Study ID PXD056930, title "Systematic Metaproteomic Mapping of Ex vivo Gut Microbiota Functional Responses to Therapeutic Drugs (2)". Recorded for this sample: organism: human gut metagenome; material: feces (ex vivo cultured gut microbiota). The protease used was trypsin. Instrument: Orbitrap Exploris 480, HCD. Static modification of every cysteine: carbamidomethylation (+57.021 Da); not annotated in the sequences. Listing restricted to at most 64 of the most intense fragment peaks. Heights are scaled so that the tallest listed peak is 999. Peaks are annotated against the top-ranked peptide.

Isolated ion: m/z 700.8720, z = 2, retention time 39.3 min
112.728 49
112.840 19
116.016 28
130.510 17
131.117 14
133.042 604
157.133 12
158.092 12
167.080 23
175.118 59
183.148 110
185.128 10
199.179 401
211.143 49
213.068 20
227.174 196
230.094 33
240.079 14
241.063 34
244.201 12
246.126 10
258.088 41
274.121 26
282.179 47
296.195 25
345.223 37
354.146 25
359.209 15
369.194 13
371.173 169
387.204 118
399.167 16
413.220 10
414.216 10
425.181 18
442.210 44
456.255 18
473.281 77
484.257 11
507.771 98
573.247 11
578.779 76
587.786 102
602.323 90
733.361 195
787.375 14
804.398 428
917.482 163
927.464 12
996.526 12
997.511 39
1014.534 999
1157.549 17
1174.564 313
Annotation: Imm-C(cam) = 133.04 | internal IA-CO = 157.13 | y1-NH3 = 158.09 | y1 = 175.12 | internal PI-CO = 183.15 | internal IA = 185.13 | a2 = 199.18 | internal PI = 211.14 | b2 = 227.17 | internal CP-CO = 230.09 | internal IC-CO = 246.13 | internal CP = 258.09 | internal IC = 274.12 | internal PIA = 282.18 | y3 = 345.22 | a3 = 359.21 | b3-H2O = 369.19 | internal ICP = 371.17 | b3 = 387.20 | internal PIAM = 413.22 | internal CPIA = 442.21 | y4-NH3 = 456.26 | y4 = 473.28 | b4 = 484.26 | y9++ = 507.77 | y10-H2O++ = 578.78 | y10++ = 587.79 | y5 = 602.32 | y6 = 733.36 | y7-NH3 = 787.38 | y7 = 804.40 | y8 = 917.48 | y9-H2O = 996.53 | y9-NH3 = 997.51 | y9 = 1014.53 | y10 = 1174.56
Rank 1: LICPIAMEQGLR
Reliability: near certain
Modifications: only the fixed ones | Molecular formula: C60H105N17O17S2 | Precursor mass error: -1.5 ppm | Matched intensity: 93% | Backbone bonds with an ion: 9 of 11 | Precursor neutral mass: 1399.729 Da | Residues whose order the peaks leave open: G10-L11